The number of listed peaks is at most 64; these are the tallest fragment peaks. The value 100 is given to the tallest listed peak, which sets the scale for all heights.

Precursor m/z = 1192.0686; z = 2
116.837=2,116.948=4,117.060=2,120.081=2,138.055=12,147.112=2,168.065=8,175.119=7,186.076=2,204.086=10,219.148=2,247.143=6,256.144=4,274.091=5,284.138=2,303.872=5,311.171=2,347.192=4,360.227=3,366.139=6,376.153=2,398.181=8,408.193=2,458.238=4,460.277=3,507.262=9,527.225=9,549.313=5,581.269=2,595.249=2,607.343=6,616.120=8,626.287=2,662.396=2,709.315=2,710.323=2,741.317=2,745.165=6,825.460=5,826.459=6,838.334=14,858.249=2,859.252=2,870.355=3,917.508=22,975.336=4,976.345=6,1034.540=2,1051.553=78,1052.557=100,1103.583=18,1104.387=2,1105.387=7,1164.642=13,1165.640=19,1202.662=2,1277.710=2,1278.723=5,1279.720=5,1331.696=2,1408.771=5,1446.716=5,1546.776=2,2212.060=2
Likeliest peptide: [-17.0265]-QEAPWNEVDEVWPNVFIAEK (prob. 99%)
Mods: cyclisation to pyroglutamate on the N-terminus | Mass error: +2.4 ppm | Explained intensity: 16% | Bonds covered: 11 of 19 | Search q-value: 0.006 | Observed mass: 2382.123 Da
Annotation: 917.508 y8; 1103.583 y9; 838.334 b7; 607.343 y5; 1446.716 y12; 347.192 y3; 460.277 y4; 595.249 b5; 147.112 y1; 120.081 F immonium; 1331.696 y11; 1202.662 y10

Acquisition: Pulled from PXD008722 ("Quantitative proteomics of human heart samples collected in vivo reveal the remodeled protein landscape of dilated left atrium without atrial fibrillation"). Sampled organism(s): Homo sapiens. Sample details: material: right atrium biopsy; clinical group: mitral valve regurgitation; fraction: 3. Protein cleavage by trypsin. Tandem mass spectra were obtained on Q Exactive by means of HCD fragmentation.